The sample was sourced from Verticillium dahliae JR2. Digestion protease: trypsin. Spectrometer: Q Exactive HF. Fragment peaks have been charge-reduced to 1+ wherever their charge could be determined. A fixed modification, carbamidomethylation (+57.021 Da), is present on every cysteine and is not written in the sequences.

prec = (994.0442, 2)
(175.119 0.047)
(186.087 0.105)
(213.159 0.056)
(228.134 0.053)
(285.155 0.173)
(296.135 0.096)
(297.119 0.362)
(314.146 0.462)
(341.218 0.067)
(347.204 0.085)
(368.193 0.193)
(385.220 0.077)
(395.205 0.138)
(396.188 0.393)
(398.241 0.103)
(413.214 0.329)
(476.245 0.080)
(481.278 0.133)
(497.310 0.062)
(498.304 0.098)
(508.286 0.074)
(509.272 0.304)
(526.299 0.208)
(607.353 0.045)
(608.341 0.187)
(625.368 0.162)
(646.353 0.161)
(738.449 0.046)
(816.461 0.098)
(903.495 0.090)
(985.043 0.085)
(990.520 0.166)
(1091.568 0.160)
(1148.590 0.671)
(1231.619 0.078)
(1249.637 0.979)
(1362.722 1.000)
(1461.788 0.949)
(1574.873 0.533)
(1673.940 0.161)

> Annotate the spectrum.
175.119 = y1 +R, 347.204 = y3 +TA, 476.245 = y4 +E, 646.353 = y6 +GI, 816.461 = y8 +GI, 903.495 = y9 +S, 990.520 = y10 +S, 1091.568 = y11 +T, 1148.590 = y12 +G, 1249.637 = y13 +T, 1362.722 = y14 +I, 1461.788 = y15 +V, 1574.873 = y16 +I, 1673.940 = y17 +V, 186.087 = b2 +QG, 314.146 = b3 +Q, 413.214 = b4 +V, 526.299 = b5 +I, 625.368 = b6 +V, 738.449 = b7 +I, 1231.619 = y13-H2O, 296.135 = b3-H2O, 297.119 = b3-NH3, 395.205 = b4-H2O, 396.188 = b4-NH3, 508.286 = b5-H2O, 509.272 = b5-NH3, 607.353 = b6-H2O, 608.341 = b6-NH3, 385.220 = a4, 498.304 = a5, 985.043 = precursor-H2O²⁺, 213.159 = int. VI, 228.134 = int. QV, 285.155 = int. GQV, 341.218 = int. QVI, 398.241 = int. GQVI

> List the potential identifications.
#1 QGQVIVITGTSSGIGIETAR - very strong, 99%

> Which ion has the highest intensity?
The m/z 1362.722 peak is y14, meaning the last 14 residues (ITGTSSGIGIETAR), charge 1+.

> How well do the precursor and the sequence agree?
Calc. m/z 994.0446, error -0.4 ppm.